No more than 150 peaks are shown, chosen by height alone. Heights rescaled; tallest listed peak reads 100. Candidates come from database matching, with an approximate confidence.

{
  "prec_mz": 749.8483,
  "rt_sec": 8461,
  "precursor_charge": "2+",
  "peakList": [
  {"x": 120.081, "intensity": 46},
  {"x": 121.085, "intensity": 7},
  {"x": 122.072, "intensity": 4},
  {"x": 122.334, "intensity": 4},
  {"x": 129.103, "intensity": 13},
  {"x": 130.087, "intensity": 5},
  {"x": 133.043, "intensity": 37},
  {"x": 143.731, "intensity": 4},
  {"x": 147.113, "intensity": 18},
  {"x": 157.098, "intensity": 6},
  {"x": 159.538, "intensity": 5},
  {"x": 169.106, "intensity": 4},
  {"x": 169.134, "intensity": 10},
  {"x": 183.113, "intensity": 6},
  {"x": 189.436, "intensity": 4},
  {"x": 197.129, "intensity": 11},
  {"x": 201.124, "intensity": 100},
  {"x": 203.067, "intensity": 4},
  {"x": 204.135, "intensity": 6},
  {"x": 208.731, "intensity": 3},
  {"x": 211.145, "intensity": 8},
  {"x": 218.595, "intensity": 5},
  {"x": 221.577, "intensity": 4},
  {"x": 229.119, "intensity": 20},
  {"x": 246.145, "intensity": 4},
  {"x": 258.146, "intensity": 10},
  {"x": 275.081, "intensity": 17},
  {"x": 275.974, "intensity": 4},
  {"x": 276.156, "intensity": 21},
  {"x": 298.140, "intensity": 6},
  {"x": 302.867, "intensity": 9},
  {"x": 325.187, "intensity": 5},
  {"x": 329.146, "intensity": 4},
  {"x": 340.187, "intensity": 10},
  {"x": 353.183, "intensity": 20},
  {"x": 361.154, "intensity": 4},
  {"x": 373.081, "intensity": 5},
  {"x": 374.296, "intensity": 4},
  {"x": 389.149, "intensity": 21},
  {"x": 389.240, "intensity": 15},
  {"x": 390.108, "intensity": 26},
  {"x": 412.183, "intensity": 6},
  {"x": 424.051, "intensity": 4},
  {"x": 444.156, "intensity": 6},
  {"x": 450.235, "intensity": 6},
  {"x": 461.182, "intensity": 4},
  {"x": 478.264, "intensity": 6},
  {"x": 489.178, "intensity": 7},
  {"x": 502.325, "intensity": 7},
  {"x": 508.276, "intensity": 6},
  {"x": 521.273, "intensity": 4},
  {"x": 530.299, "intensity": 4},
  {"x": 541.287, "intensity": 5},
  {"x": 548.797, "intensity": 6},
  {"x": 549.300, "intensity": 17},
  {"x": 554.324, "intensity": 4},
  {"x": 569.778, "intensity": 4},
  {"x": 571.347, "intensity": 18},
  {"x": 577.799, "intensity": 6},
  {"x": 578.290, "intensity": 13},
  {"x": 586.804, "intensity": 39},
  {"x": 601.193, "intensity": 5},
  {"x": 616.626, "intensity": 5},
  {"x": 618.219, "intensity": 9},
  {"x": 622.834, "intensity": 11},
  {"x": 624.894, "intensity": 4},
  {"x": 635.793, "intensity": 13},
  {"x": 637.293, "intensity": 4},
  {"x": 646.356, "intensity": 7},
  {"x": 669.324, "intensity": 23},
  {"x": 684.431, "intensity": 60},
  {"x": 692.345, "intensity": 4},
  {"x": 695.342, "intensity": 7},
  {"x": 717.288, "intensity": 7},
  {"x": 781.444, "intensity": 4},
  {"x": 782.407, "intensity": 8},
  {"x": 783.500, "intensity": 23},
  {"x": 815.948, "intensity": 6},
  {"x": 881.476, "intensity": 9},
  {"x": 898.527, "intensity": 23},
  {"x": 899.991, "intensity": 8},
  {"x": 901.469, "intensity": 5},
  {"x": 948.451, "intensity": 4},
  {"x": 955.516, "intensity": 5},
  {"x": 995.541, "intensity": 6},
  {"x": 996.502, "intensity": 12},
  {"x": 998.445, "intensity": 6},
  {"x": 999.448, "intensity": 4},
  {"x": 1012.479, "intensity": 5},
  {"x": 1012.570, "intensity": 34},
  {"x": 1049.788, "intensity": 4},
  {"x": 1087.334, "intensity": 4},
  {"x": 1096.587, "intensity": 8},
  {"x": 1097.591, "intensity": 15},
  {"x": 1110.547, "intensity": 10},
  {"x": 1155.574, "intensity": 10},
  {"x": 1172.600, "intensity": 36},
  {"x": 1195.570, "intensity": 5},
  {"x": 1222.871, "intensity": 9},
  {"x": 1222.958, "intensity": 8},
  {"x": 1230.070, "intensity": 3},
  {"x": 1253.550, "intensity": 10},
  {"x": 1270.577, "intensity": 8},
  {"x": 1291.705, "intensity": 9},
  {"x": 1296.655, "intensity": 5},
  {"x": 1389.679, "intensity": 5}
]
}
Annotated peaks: 147.113 y1; 276.156 y2; 389.240 y3; 502.325 y4; 669.324 y5; 782.407 y6; 881.476 y7; 996.502 y8; 1110.547 y9; 1270.577 y10; 635.793 y10++; 229.119 b2; 389.149 b3; 618.219 b5; 717.288 b6; 129.103 y1-H2O; 130.087 y1-NH3; 258.146 y2-H2O; 571.347 y5-H3PO4; 684.431 y6-H3PO4; 783.500 y7-H3PO4; 898.527 y8-H3PO4; 1012.570 y9-H3PO4; 1172.600 y10-H3PO4; 1253.550 y10-NH3; 586.804 y10-H3PO4++; 601.193 b5-NH3; 1012.479 b9-H3PO4; 201.124 a2; 361.154 a3; 275.081 internal C[Carbamidomethyl]N; 329.146 internal NDV; 390.108 internal C[Carbamidomethyl]ND; 489.178 internal C[Carbamidomethyl]NDV; 133.043 Imm-C(cam)
Sequence: DIC[Carbamidomethyl]NDVLS[Phospho]LLEK
Confidence: firm
PTMs: carbamidomethylation on C3 and phosphorylation on S8
Molecular formula: C60H104N15O25PS
Monoisotopic mass: 1497.6786 Da
Mass error: +2.3 ppm
Share of listed intensity explained: 58%
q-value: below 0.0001
Species: Homo sapiens
Order taken from the database: D1-I2

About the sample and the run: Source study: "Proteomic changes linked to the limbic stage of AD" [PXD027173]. The sample was obtained from Homo sapiens. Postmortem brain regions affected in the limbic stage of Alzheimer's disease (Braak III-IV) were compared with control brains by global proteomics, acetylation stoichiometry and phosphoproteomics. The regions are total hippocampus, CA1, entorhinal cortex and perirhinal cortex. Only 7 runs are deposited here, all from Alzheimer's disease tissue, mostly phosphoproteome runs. Sample conditions: material: brain tissue, entorhinal cortex; clinical group: Alzheimer's disease (Braak stage III-IV); extract: Fe(III)-IMAC phosphopeptide enrichment. Peptides were generated by digestion with trypsin. The fragmentation method was HCD, and the measurements were made on Q Exactive HF.